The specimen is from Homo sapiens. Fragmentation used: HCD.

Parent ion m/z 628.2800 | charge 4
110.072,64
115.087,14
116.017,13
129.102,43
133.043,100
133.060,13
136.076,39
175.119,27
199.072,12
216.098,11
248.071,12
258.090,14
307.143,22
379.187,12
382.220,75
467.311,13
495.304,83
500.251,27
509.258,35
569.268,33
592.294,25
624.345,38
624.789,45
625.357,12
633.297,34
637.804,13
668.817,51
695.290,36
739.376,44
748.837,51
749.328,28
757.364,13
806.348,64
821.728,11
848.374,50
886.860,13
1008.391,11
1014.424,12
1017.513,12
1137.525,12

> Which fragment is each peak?
y1 +R (175.119) | y9 (1137.525) | y9^2 (569.268) | y10^2 +Q (633.297) | y11^2 +A (668.817) | y12^2 +C(+57.02) (748.837) | y13^2 +D (806.348) | y16^2 +EDC(+57.02) (1008.391) | b4 (382.220) | b5 +L (495.304) | b6 +E (624.345) | b7 +D (739.376) | b9 +C(+57.02)D (1014.424) | y10-17^2 (624.789) | a5 (467.311) | immonium C(cam) (133.043)

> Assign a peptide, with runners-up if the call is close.
RGPALEDC(+57.02)DC(+57.02)AQDENC(+57.02)KSTKR [high, 90%]

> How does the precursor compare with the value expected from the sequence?
Calc. m/z 628.2759, error +6.6 ppm.

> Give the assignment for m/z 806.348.
That peak, m/z 806.348, is y13^2: the last 13 residues (DCAQDENCKSTKR), charge 2+.

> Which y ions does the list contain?
y1, y9, y10, y11, y12, y13 and y16.

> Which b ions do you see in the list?
b4, b5, b6, b7 and b9.